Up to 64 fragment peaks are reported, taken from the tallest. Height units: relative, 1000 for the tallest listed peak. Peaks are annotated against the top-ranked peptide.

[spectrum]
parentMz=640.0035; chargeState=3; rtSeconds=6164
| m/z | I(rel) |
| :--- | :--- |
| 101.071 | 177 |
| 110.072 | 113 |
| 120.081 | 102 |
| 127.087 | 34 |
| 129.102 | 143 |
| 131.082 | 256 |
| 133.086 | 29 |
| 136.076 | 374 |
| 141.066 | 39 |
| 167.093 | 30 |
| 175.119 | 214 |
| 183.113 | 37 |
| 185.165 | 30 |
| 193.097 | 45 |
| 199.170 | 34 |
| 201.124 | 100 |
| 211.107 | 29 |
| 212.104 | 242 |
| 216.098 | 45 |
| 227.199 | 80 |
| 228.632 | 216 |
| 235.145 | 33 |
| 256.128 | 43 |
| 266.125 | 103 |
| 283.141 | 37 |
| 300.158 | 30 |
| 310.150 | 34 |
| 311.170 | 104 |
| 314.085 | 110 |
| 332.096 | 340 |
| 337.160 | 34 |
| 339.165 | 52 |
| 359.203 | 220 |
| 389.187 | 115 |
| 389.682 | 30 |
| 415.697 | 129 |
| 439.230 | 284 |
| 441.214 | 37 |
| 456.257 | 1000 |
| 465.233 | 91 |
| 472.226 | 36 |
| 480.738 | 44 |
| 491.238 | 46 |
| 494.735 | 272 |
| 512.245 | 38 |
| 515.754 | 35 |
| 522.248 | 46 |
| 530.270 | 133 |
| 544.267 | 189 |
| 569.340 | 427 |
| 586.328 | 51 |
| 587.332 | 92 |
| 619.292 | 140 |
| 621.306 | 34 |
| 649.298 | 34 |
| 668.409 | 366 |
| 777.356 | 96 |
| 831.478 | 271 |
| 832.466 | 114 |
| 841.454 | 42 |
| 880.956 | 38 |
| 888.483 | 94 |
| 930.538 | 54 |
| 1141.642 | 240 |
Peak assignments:
175.119  y1
359.203  y3
456.257  y4
228.632  y4++
569.340  y5
668.409  y6
831.478  y7
930.538  y8
1141.642  y10
256.128  b2
441.214  b4
512.245  b5
649.298  b6
777.356  b7
389.187  b7++
494.735  b9++
544.267  b10++
439.230  y4-NH3
131.082  a1
621.306  a6
212.104  int. PN
266.125  int. HQ
283.141  int. PGQ
311.170  int. PNV
337.160  int. QAH
491.238  int. PGQAH
619.292  int. PGQAHQ
101.071  immonium Q
110.072  immonium H
136.076  immonium Y
Best hit: [Carbamidomethyl]-TPGQAHQPNVYVLPPSR
Confidence in the match: 70%

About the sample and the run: The sample is from Canis lupus familiaris. Serum from healthy and Leishmania-infected dogs was pooled and processed by enrichment and fractionation to build a DDA spectral library for later SWATH-MS. The sample: material: serum; extract: SCX elution 100 mM NH4HCO3. Protease for the digest: trypsin. Instrument | Q Exactive.